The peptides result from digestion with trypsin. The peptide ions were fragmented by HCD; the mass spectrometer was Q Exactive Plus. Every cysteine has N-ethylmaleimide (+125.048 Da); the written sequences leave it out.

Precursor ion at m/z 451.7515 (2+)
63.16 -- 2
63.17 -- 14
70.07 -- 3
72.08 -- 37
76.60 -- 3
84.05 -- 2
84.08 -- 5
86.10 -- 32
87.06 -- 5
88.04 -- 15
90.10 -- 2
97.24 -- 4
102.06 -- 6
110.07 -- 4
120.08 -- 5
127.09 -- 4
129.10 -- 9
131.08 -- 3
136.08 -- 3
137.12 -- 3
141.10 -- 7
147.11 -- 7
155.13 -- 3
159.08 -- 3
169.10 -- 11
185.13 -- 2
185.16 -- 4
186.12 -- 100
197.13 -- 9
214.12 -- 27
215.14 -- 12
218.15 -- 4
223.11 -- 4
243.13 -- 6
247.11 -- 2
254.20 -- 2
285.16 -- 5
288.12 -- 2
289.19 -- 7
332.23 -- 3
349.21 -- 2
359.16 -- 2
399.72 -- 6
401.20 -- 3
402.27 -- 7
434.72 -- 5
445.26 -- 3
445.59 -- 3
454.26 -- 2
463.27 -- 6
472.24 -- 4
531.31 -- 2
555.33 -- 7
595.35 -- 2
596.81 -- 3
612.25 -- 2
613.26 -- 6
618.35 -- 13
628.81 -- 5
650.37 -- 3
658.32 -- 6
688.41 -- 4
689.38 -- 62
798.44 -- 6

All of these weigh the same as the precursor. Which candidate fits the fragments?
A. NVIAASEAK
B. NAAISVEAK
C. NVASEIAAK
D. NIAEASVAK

C fits best. Matched b and y ions stand at 4 for A, 2 for B, 9 for C and 2 for D.

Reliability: 99%
Marked peaks:
- 72.08: imm(V)
- 84.05: imm(E-18)
- 84.08: imm(K-17)
- 86.10: imm(L/I)
- 87.06: a(1)
- 102.06: imm(E)
- 129.10: y(1)-18
- 131.08: int(AS-28)
- 147.11: y(1)
- 159.08: int(AS)
- 185.13: int(IA)
- 186.12: a(2)
- 214.12: b(2)
- 215.14: int(EI-28)
- 218.15: y(2)
- 243.13: int(EI)
- 285.16: b(3)
- 288.12: int(ASE)
- 289.19: y(3)
- 401.20: int(ASEI)
- 402.27: y(4)
- 531.31: y(5)
- 618.35: y(6)
- 689.38: y(7)